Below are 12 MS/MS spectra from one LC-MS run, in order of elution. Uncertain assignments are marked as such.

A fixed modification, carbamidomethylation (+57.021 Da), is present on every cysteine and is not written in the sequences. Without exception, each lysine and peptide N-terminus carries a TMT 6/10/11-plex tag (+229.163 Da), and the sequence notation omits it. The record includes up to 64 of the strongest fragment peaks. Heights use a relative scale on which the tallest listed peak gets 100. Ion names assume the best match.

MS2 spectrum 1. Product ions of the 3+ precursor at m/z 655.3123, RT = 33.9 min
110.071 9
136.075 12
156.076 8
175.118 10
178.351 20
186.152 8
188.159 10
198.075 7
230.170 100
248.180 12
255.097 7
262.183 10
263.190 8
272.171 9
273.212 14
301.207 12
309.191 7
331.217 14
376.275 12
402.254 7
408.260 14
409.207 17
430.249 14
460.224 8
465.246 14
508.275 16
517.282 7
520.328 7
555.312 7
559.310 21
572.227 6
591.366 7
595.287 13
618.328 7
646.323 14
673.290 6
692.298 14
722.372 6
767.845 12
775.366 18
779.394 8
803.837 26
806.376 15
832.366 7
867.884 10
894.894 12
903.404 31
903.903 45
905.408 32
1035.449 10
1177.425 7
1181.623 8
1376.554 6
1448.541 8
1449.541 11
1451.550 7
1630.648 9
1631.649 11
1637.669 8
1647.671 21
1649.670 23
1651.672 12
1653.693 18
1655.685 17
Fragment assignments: none made
Best match: no reliable match

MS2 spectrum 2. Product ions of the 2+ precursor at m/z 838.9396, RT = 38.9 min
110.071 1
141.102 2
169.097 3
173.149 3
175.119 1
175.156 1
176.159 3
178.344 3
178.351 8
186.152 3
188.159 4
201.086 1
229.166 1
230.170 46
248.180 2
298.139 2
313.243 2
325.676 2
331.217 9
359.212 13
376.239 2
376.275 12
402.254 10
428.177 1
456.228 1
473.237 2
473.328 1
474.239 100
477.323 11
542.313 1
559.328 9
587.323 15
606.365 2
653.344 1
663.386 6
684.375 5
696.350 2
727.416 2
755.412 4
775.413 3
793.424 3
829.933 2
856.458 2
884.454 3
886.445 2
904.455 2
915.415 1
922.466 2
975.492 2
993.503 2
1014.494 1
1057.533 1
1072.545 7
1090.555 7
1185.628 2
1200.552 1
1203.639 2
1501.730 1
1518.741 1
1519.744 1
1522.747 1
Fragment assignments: none made
Best match: no reliable match

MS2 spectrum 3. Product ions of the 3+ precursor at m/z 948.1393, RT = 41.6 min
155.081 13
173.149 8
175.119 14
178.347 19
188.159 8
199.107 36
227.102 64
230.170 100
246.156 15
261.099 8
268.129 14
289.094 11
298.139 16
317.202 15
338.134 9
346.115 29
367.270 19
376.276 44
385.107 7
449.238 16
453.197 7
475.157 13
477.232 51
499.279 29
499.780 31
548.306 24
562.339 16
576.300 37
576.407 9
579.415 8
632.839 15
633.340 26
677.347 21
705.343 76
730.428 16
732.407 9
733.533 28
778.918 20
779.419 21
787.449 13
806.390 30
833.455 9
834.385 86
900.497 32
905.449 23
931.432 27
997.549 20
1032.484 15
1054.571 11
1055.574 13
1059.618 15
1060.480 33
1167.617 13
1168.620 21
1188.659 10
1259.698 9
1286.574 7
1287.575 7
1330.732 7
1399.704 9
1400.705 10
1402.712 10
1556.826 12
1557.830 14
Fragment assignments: 376.276 = y1 +K, 733.533 = y2 +K, 367.270 = y2^2+, 1059.618 = y6, 1188.659 = y7 +E, 1259.698 = y8 +A, 1330.732 = y9 +A, 1556.826 = y11 +PE, 778.918 = y11^2+, 317.202 = b1 +S, 477.232 = b2 +C, 576.300 = b3 +V, 705.343 = b4 +E, 834.385 = b5 +E, 931.432 = b6 +P, 1060.480 = b7 +E, 1286.574 = b9 +PE, 449.238 = a2, 548.306 = a3, 677.347 = a4, 806.390 = a5, 1032.484 = a7, 298.139 = int. PEA, 453.197 = int. EPEP, 230.170 = tag ion, 779.419 = y11^2+ M+1, 1287.575 = b9 M+1, 1557.830 = y11 M+1
Best match: SCVEEPEPEPEAAEGD(-h2o)GDKK
ID confidence: 0.45
Could also be: SCVEEPEPEPEAAEGDGD(-h2o)KK, 0.45
The doubt is over which residue is modified.

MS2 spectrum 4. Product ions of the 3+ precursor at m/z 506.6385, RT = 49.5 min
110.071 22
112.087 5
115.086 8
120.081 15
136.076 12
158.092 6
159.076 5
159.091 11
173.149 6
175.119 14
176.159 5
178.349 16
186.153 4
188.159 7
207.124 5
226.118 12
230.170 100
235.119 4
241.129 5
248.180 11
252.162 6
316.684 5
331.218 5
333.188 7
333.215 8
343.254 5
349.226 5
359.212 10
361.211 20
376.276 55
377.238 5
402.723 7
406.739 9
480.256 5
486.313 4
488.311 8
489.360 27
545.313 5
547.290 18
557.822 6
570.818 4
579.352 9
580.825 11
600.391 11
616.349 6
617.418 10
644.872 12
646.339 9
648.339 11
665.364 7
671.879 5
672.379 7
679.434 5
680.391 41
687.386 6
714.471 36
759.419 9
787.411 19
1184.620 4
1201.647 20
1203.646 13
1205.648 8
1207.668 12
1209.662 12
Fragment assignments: 376.276 = y1 +K, 489.360 = y2 +I, 617.418 = y3 +Q, 714.471 = y4 +P, 486.313 = y6^2+ +TR, 579.352 = y7^2+ +W, 361.211 = b1 +M, 547.290 = b2 +W, 648.339 = b3 +T, 402.723 = b4^2+ +R, 600.391 = y3-NH3, 349.226 = y4-NH3^2+, 787.411 = b4-NH3, 333.215 = a1, 112.087 = Imm-R-NH3, 159.091 = Imm-W, 230.170 = tag ion
Best match: MWTRPQIK
ID confidence: 0.99
Theoretical neutral mass: 1516.8954 Da
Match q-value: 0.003

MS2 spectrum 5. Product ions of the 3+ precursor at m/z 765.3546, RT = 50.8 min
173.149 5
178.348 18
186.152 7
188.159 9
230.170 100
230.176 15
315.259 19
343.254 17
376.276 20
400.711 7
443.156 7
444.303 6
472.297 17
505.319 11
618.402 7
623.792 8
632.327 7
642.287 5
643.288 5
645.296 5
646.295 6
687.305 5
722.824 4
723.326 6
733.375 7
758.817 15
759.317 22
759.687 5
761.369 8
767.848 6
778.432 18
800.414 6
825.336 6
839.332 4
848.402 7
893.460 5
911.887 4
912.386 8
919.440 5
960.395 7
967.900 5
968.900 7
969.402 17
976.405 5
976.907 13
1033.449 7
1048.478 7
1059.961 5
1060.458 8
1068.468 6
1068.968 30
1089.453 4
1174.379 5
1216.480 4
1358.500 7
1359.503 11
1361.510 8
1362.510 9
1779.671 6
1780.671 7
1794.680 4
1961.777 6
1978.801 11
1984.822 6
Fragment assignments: 376.276 = y1 +K, 505.319 = y2 +E, 618.402 = y3 +I, 778.432 = y4 +C, 623.792 = y8^2+, 911.887 = y13^2+, 976.405 = y14^2+ +E, 343.254 = b1 +I, 472.297 = b2 +E, 632.327 = b3 +C, 761.369 = b4 +E, 848.402 = b5 +S, 919.440 = b6 +A, 1048.478 = b7 +E, 967.900 = y14-NH3^2+, 315.259 = a1, 444.303 = a2, 733.375 = a4, 759.687 = precursor-NH3^3+, 230.170 = tag ion, 912.386 = y13^2+ M+1
Best match: IECESAETTEDCIEK, carrying a sodium ion in place of a proton (+21.982 Da) at an undetermined site
ID confidence: 0.90

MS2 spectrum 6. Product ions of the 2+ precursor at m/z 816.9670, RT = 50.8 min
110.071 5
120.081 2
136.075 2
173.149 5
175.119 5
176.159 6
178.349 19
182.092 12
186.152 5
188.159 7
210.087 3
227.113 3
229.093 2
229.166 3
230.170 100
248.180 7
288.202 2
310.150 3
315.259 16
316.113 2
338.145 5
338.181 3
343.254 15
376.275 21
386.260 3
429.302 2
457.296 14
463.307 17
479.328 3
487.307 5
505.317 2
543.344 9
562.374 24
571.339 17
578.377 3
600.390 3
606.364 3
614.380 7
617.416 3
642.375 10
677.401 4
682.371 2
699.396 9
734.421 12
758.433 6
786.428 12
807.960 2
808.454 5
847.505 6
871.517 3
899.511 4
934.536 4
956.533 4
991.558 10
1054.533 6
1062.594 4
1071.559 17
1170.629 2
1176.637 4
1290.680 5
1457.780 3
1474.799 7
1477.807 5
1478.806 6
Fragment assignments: 376.275 = y1 +K, 463.307 = y2 +S, 562.374 = y3 +V, 677.401 = y4 +D, 734.421 = y5 +G, 847.505 = y6 +L, 934.536 = y7 +S, 991.558 = y8 +G, 1062.594 = y9 +A, 1176.637 = y10 +N, 1290.680 = y11 +N, 343.254 = b1 +I, 457.296 = b2 +N, 571.339 = b3 +N, 642.375 = b4 +A, 699.396 = b5 +G, 786.428 = b6 +S, 899.511 = b7 +L, 956.533 = b8 +G, 1071.559 = b9 +D, 1170.629 = b10 +V, 682.371 = b5-NH3, 1054.533 = b9-NH3, 315.259 = a1, 429.302 = a2, 543.344 = a3, 614.380 = a4, 758.433 = a6, 871.517 = a7, 807.960 = precursor-H2O^2+, 808.454 = precursor-NH3^2+, 229.093 = int. NN, 230.170 = tag ion
Best match: INNAGSLGDVSK
ID confidence: 0.99
Theoretical neutral mass: 1631.9248 Da
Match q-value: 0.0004

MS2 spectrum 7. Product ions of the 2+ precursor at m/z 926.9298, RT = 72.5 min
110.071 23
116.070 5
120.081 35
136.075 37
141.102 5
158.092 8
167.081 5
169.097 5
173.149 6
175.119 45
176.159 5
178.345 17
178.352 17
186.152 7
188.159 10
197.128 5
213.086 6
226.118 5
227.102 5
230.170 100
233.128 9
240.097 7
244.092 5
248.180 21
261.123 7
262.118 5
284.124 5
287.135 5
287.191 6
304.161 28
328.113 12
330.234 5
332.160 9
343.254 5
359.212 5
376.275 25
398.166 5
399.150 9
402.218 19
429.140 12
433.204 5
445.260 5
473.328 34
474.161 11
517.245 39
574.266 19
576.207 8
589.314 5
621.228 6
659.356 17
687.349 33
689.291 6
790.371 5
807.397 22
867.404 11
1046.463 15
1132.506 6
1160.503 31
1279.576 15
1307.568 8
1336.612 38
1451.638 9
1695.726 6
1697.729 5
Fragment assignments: 175.119 = y1 +R, 304.161 = y2 +E, 433.204 = y3 +E, 807.397 = y6 +NFI, 1336.612 = y11, 1451.638 = y12 +D, 287.191 = b1 +G, 402.218 = b2 +D, 517.245 = b3 +D, 574.266 = b4 +G, 687.349 = b5 +I, 1046.463 = b8 +FDD(-h2o), 1160.503 = b9 +N, 1307.568 = b10 +F, 158.092 = y1-NH3, 287.135 = y2-NH3, 790.371 = y6-NH3, 659.356 = a5, 1132.506 = a9, 1279.576 = a10, 262.118 = int. NF, 474.161 = int. FDD(-h2o)N, 120.081 = Imm-F, 230.170 = tag ion
Best match: GDDGIFDD(-h2o)NFIEER
ID confidence: 0.45
Could also be: GDDGIFD(-h2o)DNFIEER, 0.45
The doubt is over which residue is modified.

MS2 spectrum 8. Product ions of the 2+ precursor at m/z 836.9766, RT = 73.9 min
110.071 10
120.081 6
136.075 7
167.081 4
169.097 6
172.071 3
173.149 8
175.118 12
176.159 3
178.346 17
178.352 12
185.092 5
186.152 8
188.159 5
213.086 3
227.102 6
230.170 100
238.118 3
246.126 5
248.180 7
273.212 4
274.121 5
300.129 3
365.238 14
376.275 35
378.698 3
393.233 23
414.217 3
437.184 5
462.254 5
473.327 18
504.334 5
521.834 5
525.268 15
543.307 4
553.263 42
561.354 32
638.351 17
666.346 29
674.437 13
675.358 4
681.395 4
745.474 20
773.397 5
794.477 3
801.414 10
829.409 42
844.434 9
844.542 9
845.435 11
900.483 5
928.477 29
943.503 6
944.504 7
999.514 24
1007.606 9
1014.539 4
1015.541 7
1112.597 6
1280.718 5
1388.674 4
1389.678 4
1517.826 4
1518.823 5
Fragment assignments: 376.275 = y1 +K, 504.334 = y2 +Q, 561.354 = y3 +G, 674.437 = y4 +I, 745.474 = y5 +A, 844.542 = y6 +V, 1007.606 = y7 +Y, 1280.718 = y9 +CI, 393.233 = b1 +Y, 553.263 = b2 +C, 666.346 = b3 +I, 829.409 = b4 +Y, 928.477 = b5 +V, 999.514 = b6 +A, 1112.597 = b7 +I, 365.238 = a1, 525.268 = a2, 638.351 = a3, 801.414 = a4, 900.483 = a5, 246.126 = int. CI-CO, 274.121 = int. CI, 437.184 = int. CIY, 136.075 = Imm-Y, 230.170 = tag ion
Best match: YCIYVAIGQK
ID confidence: 0.99
Theoretical neutral mass: 1671.9424 Da
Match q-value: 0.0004

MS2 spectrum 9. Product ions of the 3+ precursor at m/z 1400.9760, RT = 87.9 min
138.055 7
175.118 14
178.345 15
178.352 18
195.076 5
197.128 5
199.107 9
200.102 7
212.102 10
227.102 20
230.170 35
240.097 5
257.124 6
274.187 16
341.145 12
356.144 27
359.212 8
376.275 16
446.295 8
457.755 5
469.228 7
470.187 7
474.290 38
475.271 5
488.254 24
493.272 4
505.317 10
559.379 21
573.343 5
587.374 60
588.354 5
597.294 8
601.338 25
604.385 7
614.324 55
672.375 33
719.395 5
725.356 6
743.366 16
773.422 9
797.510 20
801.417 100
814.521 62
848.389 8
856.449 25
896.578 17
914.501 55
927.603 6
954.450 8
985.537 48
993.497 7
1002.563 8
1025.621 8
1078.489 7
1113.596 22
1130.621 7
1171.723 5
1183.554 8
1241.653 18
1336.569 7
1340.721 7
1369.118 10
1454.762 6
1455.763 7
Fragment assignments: 175.118 = y1 +R, 274.187 = y2 +V, 614.324 = y5 +PNE, 743.366 = y6 +E, 856.449 = y7 +L, 359.212 = b1 +E, 488.254 = b2 +E, 601.338 = b3 +L, 672.375 = b4 +A, 801.417 = b5 +E, 914.501 = b6 +L, 985.537 = b7 +A, 1113.596 = b8 +Q, 1241.653 = b9 +Q, 1340.721 = b10 +V, 1454.762 = b11 +N, 597.294 = y5-NH3, 725.356 = y6-H2O, 954.450 = y8-NH3, 1183.554 = y10-CH4SO, 573.343 = a3, 773.422 = a5, 199.107 = int. PE-CO, 200.102 = int. AQ, 212.102 = int. NP, 227.102 = int. PE, 257.124 = int. QQ, 341.145 = int. NPE, 356.144 = int. PEE, 469.228 = int. PEEI, 470.187 = int. NPEE, 230.170 = tag ion, 1455.763 = b11 M+1
Best match: EELAELAQQVNPEEIQLGEDEDEDEM(ox)DLEPNEVR as its M+1 isotope
ID confidence: 0.75
Could also be: EELAELAQQVNP(ox)EEIQLGEDEDEDEMDLEPNEVR as its M+1 isotope, 0.10
The doubt is over which residue is modified.

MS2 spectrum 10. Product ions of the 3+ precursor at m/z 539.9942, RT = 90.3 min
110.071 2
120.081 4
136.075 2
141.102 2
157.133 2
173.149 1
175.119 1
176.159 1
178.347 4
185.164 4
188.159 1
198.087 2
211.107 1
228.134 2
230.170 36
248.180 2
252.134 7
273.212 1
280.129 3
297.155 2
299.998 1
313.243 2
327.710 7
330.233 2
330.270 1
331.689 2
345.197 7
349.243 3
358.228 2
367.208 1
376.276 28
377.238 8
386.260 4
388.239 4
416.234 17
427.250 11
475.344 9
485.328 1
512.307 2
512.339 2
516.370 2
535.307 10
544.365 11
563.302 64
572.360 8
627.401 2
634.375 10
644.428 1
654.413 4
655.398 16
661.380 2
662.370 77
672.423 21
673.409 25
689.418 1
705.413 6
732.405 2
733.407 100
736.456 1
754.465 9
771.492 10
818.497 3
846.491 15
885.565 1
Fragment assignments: 376.276 = y1 +K, 475.344 = y2 +V, 673.409 = y4 +Q(-nh3)S, 885.565 = y6 +IV, 345.197 = b1 +D, 416.234 = b2 +A, 563.302 = b3 +F, 662.370 = b4 +V, 733.407 = b5 +A, 846.491 = b6 +I, 544.365 = y3-H2O, 655.398 = y4-H2O, 754.465 = y5-H2O, 388.239 = a2, 535.307 = a3, 634.375 = a4, 705.413 = a5, 818.497 = a6, 211.107 = int. VQ(-nh3), 120.081 = Imm-F, 230.170 = tag ion
Best match: DAFVAIVQ(-nh3)SVK
ID confidence: 0.40

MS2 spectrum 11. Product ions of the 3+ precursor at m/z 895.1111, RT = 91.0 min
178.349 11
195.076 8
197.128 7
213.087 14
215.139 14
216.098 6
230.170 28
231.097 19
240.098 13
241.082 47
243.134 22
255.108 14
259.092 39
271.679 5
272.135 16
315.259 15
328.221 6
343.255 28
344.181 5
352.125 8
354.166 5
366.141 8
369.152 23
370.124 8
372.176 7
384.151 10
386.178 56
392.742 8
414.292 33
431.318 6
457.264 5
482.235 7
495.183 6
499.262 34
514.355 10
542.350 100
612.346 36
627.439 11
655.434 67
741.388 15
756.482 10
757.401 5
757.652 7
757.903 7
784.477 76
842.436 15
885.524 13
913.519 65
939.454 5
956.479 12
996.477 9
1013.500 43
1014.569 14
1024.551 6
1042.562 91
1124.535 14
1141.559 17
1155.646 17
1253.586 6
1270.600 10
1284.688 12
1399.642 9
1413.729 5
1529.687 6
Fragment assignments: 272.135 = y2 +D(-h2o)R, 386.178 = y3 +N, 499.262 = y4 +I, 612.346 = y5 +L, 741.388 = y6 +E, 842.436 = y7 +T, 956.479 = y8 +N, 1013.500 = y9 +G, 1141.559 = y10 +Q, 1270.600 = y11 +E, 1399.642 = y12 +E, 343.255 = b1 +I, 414.292 = b2 +A, 542.350 = b3 +Q, 655.434 = b4 +L, 784.477 = b5 +E, 913.519 = b6 +E, 1042.562 = b7 +E, 1155.646 = b8 +L, 1284.688 = b9 +E, 1413.729 = b10 +E, 255.108 = y2-NH3, 369.152 = y3-NH3, 482.235 = y4-NH3, 939.454 = y8-NH3, 996.477 = y9-NH3, 1124.535 = y10-NH3, 1253.586 = y11-NH3, 1024.551 = b7-H2O, 315.259 = a1, 514.355 = a3, 627.439 = a4, 756.482 = a5, 885.524 = a6, 1014.569 = a7, 213.087 = int. TE-H2O, 215.139 = int. LE-CO, 216.098 = int. NT, 231.097 = int. TE, 241.082 = int. EE-H2O, 243.134 = int. LE, 259.092 = int. EE, 344.181 = int. TEL, 354.166 = int. LEE-H2O, 372.176 = int. LEE, 457.264 = int. TELI, 230.170 = tag ion
Best match: IAQLEEELEEEQGNTELIND(-h2o)R
ID confidence: 0.85
Theoretical neutral mass: 2682.3187 Da
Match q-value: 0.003

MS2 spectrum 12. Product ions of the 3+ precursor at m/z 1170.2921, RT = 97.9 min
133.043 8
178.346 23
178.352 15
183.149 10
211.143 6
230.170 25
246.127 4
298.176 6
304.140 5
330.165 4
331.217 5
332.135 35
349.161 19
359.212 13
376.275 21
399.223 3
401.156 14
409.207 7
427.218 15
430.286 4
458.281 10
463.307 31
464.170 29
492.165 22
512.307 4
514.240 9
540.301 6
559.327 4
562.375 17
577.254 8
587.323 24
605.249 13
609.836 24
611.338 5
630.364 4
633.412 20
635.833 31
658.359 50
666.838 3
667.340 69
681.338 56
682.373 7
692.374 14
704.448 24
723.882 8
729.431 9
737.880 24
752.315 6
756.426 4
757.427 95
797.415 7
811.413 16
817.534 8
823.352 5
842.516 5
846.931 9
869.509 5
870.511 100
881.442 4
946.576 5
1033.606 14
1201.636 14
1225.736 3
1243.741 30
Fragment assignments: 376.275 = y1 +K, 463.307 = y2 +S, 562.375 = y3 +V, 633.412 = y4 +A, 704.448 = y5 +A, 817.534 = y6 +I, 946.576 = y7 +E, 1033.606 = y8 +S, 1243.741 = y10 +PI, 359.212 = b1 +E, 458.281 = b2 +V, 587.323 = b3 +E, 658.359 = b4 +A, 757.427 = b5 +V, 870.511 = b6 +I, 1201.636 = b9 +PD(-h2o)H, 681.338 = b10^2+ +C, 737.880 = b11^2+ +I, 811.413 = b12^2+ +F, 846.931 = b13^2+ +A, 1225.736 = y10-H2O, 881.442 = b14-H2O^2+, 331.217 = a1, 430.286 = a2, 559.327 = a3, 630.364 = a4, 729.431 = a5, 842.516 = a6, 183.149 = int. IP-CO, 211.143 = int. IP, 298.176 = int. PIS, 330.165 = int. ISE, 332.135 = int. PD(-h2o)H, 399.223 = int. VEAV, 427.218 = int. PISE, 492.165 = int. PD(-h2o)HC, 540.301 = int. PISEI, 605.249 = int. PD(-h2o)HCI, 611.338 = int. PISEIA, 752.315 = int. PD(-h2o)HCIF, 133.043 = Imm-C(cam), 230.170 = tag ion
Best match: EVEAVIPD(-h2o)HCIFASNTSALPISEIAAVSK
ID confidence: 0.85
Theoretical neutral mass: 3507.8689 Da
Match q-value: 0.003

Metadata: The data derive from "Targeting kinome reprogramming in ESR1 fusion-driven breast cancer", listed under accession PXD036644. Organisms in this study: Homo sapiens and Mus musculus. Recorded for this sample: material: patient-derived xenograft tumor; clinical group: ER-positive breast cancer; fraction: 04. Proteins were subjected to digestion with trypsin. Spectra were recorded on LTQ Orbitrap using HCD fragmentation.